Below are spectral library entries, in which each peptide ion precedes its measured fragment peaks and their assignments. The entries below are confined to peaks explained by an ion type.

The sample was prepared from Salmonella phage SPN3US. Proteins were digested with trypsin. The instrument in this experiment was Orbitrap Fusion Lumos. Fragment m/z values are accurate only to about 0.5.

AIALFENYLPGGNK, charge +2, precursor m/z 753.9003
120.08 (139) F immonium
129.14 (67) y1-H2O
136.13 (145) Y immonium
147.12 (57) y1
157.16 (335) a2
185.19 (377) b2
228.22 (66) a3
243.25 (49) y2-H2O
244.25 (72) y2-NH3
256.11 (497) b3
261.24 (116) y2
301.23 (41) y3-NH3
318.18 (49) y3
341.27 (79) a4
358.21 (54) y4-NH3
369.25 (72) b4
375.23 (84) y4
454.32 (85) y5-H2O
455.30 (96) y5-NH3
472.28 (1000) y5
473.18 (71) y5+i
488.34 (45) a5
516.33 (39) b5
585.33 (179) y6
645.41 (36) b6
748.43 (106) y7
862.43 (117) y8
991.49 (140) y9
992.43 (39) y9+i
1138.57 (160) y10
1322.66 (41) y12
ID confidence: 99%

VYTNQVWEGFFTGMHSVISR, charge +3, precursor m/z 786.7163
120.08 (333) F immonium
136.09 (638) Y immonium
159.06 (146) W immonium
175.16 (170) y1
235.12 (1000) a2
263.16 (209) b2
561.30 (218) y5
589.23 (100) b5-NH3
669.81 (283) y12²⁺
698.38 (205) y6
734.42 (237) y13²⁺
827.53 (459) y14²⁺
876.88 (131) y15²⁺
886.41 (184) y8
987.42 (140) y9
1048.58 (108) y18²⁺
1134.55 (143) y10
1224.50 (103) b10
ID confidence: 99%

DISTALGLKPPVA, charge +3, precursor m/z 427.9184
201.13 (1000) a2
211.17 (66) b2-H2O
229.11 (266) b2
286.19 (131) y3
298.16 (149) b3-H2O
341.21 (211) y7²⁺
365.23 (76) y4-H2O
383.21 (677) y4
384.23 (94) y4+i
470.20 (98) b5-H2O
488.32 (97) b5
511.29 (80) y5
658.30 (68) b7
681.40 (150) y7
ID confidence: 99%

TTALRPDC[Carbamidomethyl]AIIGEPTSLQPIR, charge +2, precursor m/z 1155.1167
157.15 (66) y1-H2O
175.18 (397) y1
185.14 (90) b2-H2O
256.15 (148) b3-H2O
274.15 (106) b3
359.28 (45) a4
368.28 (323) y3-NH3
385.27 (195) y3
387.36 (58) b4
496.34 (44) y4-NH3
513.37 (58) y4
515.36 (49) a5
526.36 (86) b5-NH3
543.39 (345) b5
626.51 (46) y5
696.39 (40) y6-NH3
713.41 (75) y6
737.45 (39) b7-H2O
738.43 (43) b7-NH3
755.40 (1000) b7
756.44 (151) b7+i
911.53 (583) y8
912.53 (73) y8+i
915.54 (32) b8
962.09 (38) y17²⁺
969.40 (32) b9-NH3
986.61 (39) b9
1040.62 (31) y9
1097.58 (121) y10
1098.67 (51) y10+i
1099.65 (74) b10
1146.32 (170) parent-H2O²⁺
1184.62 (26) a11
1210.72 (59) y11
1212.66 (89) b11
1323.81 (29) y12
1398.71 (134) b13
1554.87 (137) y14
1555.82 (33) y14+i
1766.96 (36) y16
ID confidence: 99%

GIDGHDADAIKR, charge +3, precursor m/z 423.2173
110.23 (245) H immonium
143.16 (1000) a2
157.20 (41) y1-H2O
171.13 (118) b2
175.17 (219) y1
244.28 (91) y4²⁺
303.31 (131) y2
394.74 (30) y7²⁺
416.38 (70) y3
417.32 (16) y3+i
463.39 (358) y8²⁺
474.35 (90) b10-H2O²⁺
487.42 (191) y4
488.41 (25) y4+i
491.80 (174) y9²⁺
540.46 (186) y10-H2O²⁺
549.42 (516) y10²⁺
602.38 (122) y5
603.42 (43) y5+i
673.48 (214) y6
674.45 (36) y6+i
781.37 (25) b8
788.49 (439) y7
789.50 (71) y7+i
ID confidence: 99%

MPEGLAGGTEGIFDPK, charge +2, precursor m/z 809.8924
120.20 (26) F immonium
129.15 (100) y1-H2O
147.16 (92) y1
201.15 (107) a2
226.23 (117) y2-H2O
227.19 (170) y2-NH3
229.20 (99) b2
244.19 (1000) y2
340.26 (36) b3-H2O
358.21 (192) b3
359.25 (74) y3
387.29 (28) a4
397.26 (163) b4-H2O
415.22 (139) b4
416.31 (31) b4+i
500.30 (217) a5
506.31 (102) y4
528.31 (106) b5
529.33 (21) b5+i
571.34 (49) a6
599.34 (99) b6
619.42 (21) y5
656.33 (28) b7
676.41 (94) y6
713.40 (21) b8
744.52 (143) y15²⁺
805.49 (35) y7
906.54 (27) y8
943.44 (27) b10
963.49 (61) y9
964.49 (22) y9+i
982.45 (32) b11-H2O
1000.45 (41) b11
1002.61 (34) y10-H2O
1020.52 (227) y10
1021.55 (41) y10+i
1091.55 (211) y11
1092.53 (52) y11+i
1113.57 (21) b12
1204.61 (24) y12
1244.63 (47) y13-NH3
1261.67 (74) y13
1375.62 (26) b14
ID confidence: 99%